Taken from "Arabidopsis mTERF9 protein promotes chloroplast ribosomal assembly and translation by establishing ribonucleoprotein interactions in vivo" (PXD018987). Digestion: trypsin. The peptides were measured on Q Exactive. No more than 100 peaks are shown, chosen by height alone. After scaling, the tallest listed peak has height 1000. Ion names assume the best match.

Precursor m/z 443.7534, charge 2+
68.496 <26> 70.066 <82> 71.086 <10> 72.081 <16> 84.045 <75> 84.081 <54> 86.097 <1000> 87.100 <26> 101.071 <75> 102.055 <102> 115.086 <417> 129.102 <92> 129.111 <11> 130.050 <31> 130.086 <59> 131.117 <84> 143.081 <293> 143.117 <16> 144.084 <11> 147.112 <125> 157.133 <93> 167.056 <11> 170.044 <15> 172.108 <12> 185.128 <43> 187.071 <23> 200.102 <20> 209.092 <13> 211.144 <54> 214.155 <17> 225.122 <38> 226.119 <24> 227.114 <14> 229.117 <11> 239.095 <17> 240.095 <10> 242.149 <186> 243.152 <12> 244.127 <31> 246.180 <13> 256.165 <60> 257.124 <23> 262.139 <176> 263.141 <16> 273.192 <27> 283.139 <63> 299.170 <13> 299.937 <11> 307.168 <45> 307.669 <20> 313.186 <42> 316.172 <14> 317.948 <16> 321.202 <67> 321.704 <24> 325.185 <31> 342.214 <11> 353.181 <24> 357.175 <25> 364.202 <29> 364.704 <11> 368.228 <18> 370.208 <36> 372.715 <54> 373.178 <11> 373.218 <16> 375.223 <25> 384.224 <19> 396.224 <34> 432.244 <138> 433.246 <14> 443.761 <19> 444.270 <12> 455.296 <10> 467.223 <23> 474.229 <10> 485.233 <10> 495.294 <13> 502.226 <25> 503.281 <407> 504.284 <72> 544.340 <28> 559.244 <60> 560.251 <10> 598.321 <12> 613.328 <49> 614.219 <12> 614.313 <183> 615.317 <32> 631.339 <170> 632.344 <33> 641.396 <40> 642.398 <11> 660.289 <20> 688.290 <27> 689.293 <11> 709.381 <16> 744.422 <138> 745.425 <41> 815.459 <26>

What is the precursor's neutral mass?
(m/z − 1.00728) × 2 = 885.492 Da.

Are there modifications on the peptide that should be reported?
None to report.

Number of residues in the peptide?
9 residues in total.

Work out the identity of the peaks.
mz,ion
147.11,y1+ +K
262.14,y2+ +D
375.22,y3+ +I
432.24,y4+ +G
503.28,y5+ +A
631.34,y6+ +Q
316.17,y6++
744.42,y7+ +L
372.72,y7++
815.46,y8+ +A
143.08,b2+ +AA
256.17,b3+ +L
384.22,b4+ +Q
129.10,y1-H2O+
130.09,y1-NH3+
244.13,y2-H2O+
613.33,y6-H2O+
614.31,y6-NH3+
307.17,y6-H2O++
364.20,y7-NH3++
115.09,a2+
157.13,internal AL-CO
172.11,internal QA-CO
185.13,internal AL
200.10,internal QA
214.16,internal LQ-CO
229.12,internal ID
242.15,internal LQ
257.12,internal QAG
313.19,internal ALQ
357.18,internal AGID
370.21,internal LQAG
84.05,imm(Q-NH3)
84.08,imm(K-NH3)
86.10,imm(L/I)
101.07,imm(Q)
87.10,imm(L/I) iso1
144.08,b2+ iso1
243.15,internal LQ iso1
263.14,y2+ iso1
307.67,y6-H2O++ iso1
364.70,y7-NH3++ iso1
373.22,y7++ iso1
433.25,y4+ iso1
504.28,y5+ iso1
615.32,y6-NH3+ iso1
632.34,y6+ iso1
745.43,y7+ iso1

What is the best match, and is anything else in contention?
AALQAGIDK
Estimated confidence: 99%
Competing matches: none

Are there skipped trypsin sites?
Count: 0.

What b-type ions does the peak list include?
b2, b3 and b4.

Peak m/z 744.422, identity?
It is y7+ at m/z 744.422: the last 7 residues (LQAGIDK), charge 1+.